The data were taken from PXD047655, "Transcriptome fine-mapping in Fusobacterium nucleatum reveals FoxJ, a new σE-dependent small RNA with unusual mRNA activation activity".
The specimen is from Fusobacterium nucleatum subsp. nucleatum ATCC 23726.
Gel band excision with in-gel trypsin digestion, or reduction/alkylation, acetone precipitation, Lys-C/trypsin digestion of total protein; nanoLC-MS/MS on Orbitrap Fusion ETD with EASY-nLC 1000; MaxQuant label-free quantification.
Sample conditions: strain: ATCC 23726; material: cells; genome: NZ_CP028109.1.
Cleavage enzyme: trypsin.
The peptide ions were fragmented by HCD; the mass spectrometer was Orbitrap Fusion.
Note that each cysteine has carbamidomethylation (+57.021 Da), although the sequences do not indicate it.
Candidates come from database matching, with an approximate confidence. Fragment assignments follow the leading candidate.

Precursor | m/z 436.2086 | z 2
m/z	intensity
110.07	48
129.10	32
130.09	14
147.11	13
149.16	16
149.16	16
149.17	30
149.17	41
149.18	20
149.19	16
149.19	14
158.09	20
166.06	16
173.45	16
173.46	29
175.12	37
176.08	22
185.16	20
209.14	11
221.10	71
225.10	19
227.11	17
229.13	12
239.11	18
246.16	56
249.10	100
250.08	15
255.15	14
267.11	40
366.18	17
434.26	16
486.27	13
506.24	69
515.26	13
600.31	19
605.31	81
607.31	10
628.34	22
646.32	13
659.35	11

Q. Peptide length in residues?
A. Peptide length = 7 residues.

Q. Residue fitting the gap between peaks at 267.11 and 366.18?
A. The distance between the peaks is 99.07, which fits the residue mass of valine (V), 99.07.

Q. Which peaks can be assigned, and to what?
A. 110.07: Imm-H, 158.09: y_1-NH3, 175.12: y_1, 229.13: y_2-NH3, 239.11: a_2, 246.16: y_2, 249.10: b_2-H2O, 267.11: b_2, 366.18: b_3, 506.24: y_4, 605.31: y_5

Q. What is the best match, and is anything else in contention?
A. {"EHVMEAR": "firm, 98%"}
Probable second peptide in the scan: SRLENPR/2 at m/z 436.24, with 486.27: b_4, 515.26: y_4, 600.31: b_5, 628.34: y_5